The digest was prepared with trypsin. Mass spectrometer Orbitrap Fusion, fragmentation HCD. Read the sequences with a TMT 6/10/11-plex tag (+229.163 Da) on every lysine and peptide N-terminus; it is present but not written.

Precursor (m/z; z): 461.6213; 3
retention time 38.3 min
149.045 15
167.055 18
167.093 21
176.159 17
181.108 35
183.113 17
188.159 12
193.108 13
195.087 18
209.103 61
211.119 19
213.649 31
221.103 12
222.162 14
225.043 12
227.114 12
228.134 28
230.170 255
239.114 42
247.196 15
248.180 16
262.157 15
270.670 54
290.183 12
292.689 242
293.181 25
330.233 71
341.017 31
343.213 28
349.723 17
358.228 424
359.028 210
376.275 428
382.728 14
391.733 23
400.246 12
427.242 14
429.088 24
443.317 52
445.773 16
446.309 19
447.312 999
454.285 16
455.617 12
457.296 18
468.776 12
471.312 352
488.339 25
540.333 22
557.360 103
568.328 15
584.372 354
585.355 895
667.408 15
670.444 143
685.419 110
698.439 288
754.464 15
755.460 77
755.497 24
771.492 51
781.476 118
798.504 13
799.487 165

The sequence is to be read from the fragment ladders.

A neutral mass of 1381.842 Da follows from the precursor at m/z 461.6213 with charge 3+.

y-ion ladder, read starting at the C-terminus, from H2O plus a proton (19.018):
y1 376.275: +357.257 = K(+229.16)
y2 447.312: +71.037 = A
y3 584.372: +137.060 = H
y4 685.419: +101.047 = T
y5 798.504: +113.085 = L/I
Intact peptide (MH+) less the final y ion: 584.35 = a gap, not read here

The b ladder begins at 1.007 (a proton) and is read from the N-terminus:
b1 358.228: +357.221 = Q with the terminal +229.16
b2 471.312: +113.084 = L/I
b3 585.355: +114.043 = N
b4 698.439: +113.084 = L/I
b5 799.487: +101.048 = T
Remaining mass between the last b ion and MH+ - H2O: 565.35 = a gap, not read here

Sequence matched: QLNLTHAK (theoretical mass 1381.845 Da). The ladders do not distinguish L from I.

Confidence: very high
What each peak is:
m/z 181.108: int. HA-CO
m/z 209.103: int. HA
m/z 211.119: int. TH-CO
m/z 221.103: int. TH-H2O
m/z 228.134: int. LN
m/z 230.170: cleaved tag
m/z 239.114: int. TH
m/z 292.689: y3++
m/z 330.233: a1
m/z 343.213: y4++
m/z 358.228: b1
m/z 376.275: y1
m/z 443.317: a2
m/z 447.312: y2
m/z 454.285: b2-NH3
m/z 455.617: precursor-H2O+++
m/z 468.776: b6++
m/z 471.312: b2
m/z 557.360: a3
m/z 568.328: b3-NH3
m/z 584.372: y3
m/z 585.355: b3
m/z 667.408: y4-H2O
m/z 670.444: a4
m/z 685.419: y4
m/z 698.439: b4
m/z 771.492: a5
m/z 781.476: b5-H2O
m/z 798.504: y5
m/z 799.487: b5